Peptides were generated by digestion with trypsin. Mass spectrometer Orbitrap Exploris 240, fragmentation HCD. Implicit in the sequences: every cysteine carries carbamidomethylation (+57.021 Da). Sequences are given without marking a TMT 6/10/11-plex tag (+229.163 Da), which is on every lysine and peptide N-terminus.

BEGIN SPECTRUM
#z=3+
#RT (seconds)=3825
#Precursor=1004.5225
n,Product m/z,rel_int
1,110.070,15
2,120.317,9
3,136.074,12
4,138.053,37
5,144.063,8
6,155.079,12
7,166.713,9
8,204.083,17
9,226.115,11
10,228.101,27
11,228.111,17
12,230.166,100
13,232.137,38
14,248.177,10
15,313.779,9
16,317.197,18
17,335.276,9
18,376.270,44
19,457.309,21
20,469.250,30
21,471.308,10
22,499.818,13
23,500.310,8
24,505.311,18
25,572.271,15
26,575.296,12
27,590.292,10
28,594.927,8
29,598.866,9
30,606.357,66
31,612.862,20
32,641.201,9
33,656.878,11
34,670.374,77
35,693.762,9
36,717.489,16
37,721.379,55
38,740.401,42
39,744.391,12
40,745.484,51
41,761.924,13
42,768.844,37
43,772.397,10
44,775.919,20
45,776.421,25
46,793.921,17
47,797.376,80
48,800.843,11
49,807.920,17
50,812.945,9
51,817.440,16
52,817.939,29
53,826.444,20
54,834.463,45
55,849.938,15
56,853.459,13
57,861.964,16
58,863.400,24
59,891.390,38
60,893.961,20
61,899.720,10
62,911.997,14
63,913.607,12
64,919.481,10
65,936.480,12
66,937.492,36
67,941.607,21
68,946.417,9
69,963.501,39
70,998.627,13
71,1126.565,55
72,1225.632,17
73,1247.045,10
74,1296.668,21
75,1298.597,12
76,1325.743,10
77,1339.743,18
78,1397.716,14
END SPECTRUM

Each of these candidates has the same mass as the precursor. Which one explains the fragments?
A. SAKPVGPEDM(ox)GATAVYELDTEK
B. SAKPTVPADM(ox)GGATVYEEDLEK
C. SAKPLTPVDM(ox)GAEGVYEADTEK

A (SAKPVGPEDM(ox)GATAVYELDTEK). Ion types: b and y; matched: 21 for A, 5 for B and 6 for C.

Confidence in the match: 99%
Fragment assignments:
intact tag	230.166
b9++	670.374
y3	606.357
y4	721.379
y7	1126.565
b3	745.484
y5	834.463
y1	376.270
y6	963.501
y9	1296.668
b5	941.607
b8++	612.862
b14++	893.961
y2	505.311
b1	317.197
b9	1339.743
b12++	807.920
y8	1225.632
y5-NH3	817.440
a3	717.489
y10	1397.716
b6	998.627
b6++	499.818
a5	913.607
internal GP	155.079
imm. Y	136.074
b11++	772.397
b5++	471.308